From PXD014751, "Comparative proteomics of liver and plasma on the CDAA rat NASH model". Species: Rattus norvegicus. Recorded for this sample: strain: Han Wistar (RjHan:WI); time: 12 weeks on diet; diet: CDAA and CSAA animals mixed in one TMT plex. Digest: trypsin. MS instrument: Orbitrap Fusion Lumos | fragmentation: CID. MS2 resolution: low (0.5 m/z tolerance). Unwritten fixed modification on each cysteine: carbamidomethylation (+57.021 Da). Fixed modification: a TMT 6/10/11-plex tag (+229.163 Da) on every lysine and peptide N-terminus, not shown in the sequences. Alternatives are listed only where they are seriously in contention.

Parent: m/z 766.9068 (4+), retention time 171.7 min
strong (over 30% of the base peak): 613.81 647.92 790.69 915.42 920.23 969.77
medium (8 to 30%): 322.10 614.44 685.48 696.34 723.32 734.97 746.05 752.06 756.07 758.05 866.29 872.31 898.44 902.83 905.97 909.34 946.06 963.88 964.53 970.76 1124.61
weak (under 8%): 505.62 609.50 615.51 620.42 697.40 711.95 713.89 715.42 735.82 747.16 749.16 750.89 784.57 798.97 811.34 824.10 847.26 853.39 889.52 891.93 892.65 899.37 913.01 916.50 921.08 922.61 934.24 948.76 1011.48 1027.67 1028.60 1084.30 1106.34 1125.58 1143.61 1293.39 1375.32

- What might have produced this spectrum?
  EMYKTDLEKDIISDTSGEFR [0.99]

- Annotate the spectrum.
  y2 (322.10), y6 (696.34), y7 (811.34), y8 (898.44), y9 (1011.48), y10 (1124.61), y11^2 (620.42), y14^2 (920.23), y19^3 (902.83), b8^2 (734.97), b10^3 (647.92), b11^2 (1027.67), b11^3 (685.48), b12^2 (1084.30), b12^3 (723.32), b14^3 (790.69), b17^3 (872.31), b18^3 (915.42), b19^3 (964.53), b6^2 or y14^3 (613.81), y6 M+1 (697.40), y8 M+1 (899.37), y10 M+1 (1125.58)